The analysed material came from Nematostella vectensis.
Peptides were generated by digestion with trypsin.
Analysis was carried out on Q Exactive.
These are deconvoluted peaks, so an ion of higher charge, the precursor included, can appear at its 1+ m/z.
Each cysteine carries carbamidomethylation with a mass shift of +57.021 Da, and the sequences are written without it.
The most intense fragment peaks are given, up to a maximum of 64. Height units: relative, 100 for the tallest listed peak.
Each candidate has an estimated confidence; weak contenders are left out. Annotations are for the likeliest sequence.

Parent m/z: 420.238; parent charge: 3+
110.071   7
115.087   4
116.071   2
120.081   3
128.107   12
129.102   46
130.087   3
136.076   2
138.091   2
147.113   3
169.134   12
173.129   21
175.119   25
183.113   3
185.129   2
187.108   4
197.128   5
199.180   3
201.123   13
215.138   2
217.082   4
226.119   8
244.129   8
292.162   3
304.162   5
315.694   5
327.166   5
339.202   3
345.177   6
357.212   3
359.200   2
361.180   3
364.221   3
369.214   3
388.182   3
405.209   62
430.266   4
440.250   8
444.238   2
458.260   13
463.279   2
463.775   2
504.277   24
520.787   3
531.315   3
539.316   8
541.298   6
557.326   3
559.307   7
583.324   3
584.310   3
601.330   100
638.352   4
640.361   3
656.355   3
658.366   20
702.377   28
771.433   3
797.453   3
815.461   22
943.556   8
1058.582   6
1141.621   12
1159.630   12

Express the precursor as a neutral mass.
1257.692 Da, calculated as (m/z − 1.00728) × 3.

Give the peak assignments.
y1 +R at 175.12, y2 +E at 304.16, y3 +T at 405.21, y4 +V at 504.28, y5 +P at 601.33, y6 +T at 702.38, y7 +L at 815.46, y8 +K at 943.56, y9 +D at 1058.58, y10 +T at 1159.63, b2 +VT at 201.12, b5 +DKL at 557.33, y3-NH3 at 388.18, y4-NH3++ at 244.13, y5-H2O at 583.32, y5-H2O++ at 292.16, y7-H2O at 797.45, y8-H2O++ at 463.28, y9-H2O++ at 520.79, y10-H2O at 1141.62, b2-H2O at 183.11, b5-H2O at 539.32, b6-H2O at 640.36, b7-H2O++ at 369.21, a2 at 173.13, internal PV-CO at 169.13, internal PV at 197.13, internal LT at 215.14, internal TD at 217.08, internal TDK-H2O at 327.17, internal TDK at 345.18, internal DKL at 357.21, internal TDKL at 458.26

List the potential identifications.
1. VTDKLTPVTER (prob. 99%)

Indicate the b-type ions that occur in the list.
b2 and b5.

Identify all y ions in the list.
y1, y2, y3, y4, y5, y6, y7, y8, y9 and y10.